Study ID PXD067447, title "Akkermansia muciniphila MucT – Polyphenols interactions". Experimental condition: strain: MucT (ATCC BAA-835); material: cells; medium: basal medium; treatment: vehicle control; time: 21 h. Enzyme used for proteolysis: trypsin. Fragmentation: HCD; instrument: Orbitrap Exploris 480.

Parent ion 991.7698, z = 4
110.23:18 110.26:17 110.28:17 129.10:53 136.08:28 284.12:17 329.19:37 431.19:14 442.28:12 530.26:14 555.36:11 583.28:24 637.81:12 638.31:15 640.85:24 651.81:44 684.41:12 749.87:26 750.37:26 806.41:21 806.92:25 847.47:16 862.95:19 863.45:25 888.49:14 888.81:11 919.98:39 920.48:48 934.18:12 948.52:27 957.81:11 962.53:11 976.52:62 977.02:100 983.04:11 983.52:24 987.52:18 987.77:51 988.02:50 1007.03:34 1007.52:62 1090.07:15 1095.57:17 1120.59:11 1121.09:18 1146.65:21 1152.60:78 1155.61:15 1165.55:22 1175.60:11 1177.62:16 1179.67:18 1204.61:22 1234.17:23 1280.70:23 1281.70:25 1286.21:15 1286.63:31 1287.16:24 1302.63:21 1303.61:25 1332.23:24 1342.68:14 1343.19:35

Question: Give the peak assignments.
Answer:
m/z 977.02: b17(2+) M+1
m/z 1152.60: y10
m/z 976.52: b17(2+)
m/z 987.77: precursor-NH3(4+) M+1
m/z 988.02: precursor-NH3(4+) M+2
m/z 920.48: b16(2+) M+1
m/z 651.81: b11(2+)
m/z 919.98: b16(2+)
m/z 329.19: y3
m/z 1343.19: b23(2+) M+1
m/z 1007.03: y17(2+)
m/z 136.08: immonium Y
m/z 948.52: y8
m/z 750.37: b13(2+) M+1
m/z 749.87: b13(2+)
m/z 806.92: b14(2+) M+1
m/z 1281.70: y11 M+1
m/z 863.45: b15(2+) M+1
m/z 583.28: b10(2+)
m/z 640.85: y11(2+)
m/z 1280.70: y11
m/z 1165.55: b10
m/z 1204.61: b21(2+)
m/z 806.41: b14(2+)
m/z 1302.63: b11
m/z 862.95: b15(2+)
m/z 1121.09: y19(2+) M+1
m/z 987.52: precursor-NH3(4+)
m/z 1095.57: y9
m/z 847.47: y7
m/z 638.31: b5
m/z 1342.68: b23(2+)
m/z 442.28: y4
m/z 684.41: y6
m/z 555.36: y5
m/z 1120.59: y19(2+)

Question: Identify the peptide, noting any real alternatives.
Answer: LMQQHGQRADHPVLLNIPETEYLKGFTYELLPGR
P(correct): 0.99

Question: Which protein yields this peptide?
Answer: Putative SAM-dependent methyltransferase (Amuc_1821, B2UN28), residues 361 to 394.

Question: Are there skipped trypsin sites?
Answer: 2: after R8 and K24.

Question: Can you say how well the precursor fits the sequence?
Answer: By calculation the m/z is 991.7689, which means an error of +0.9 ppm.

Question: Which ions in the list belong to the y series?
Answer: y3, y4, y5, y6, y7, y8, y9, y10, y11, y17 and y19.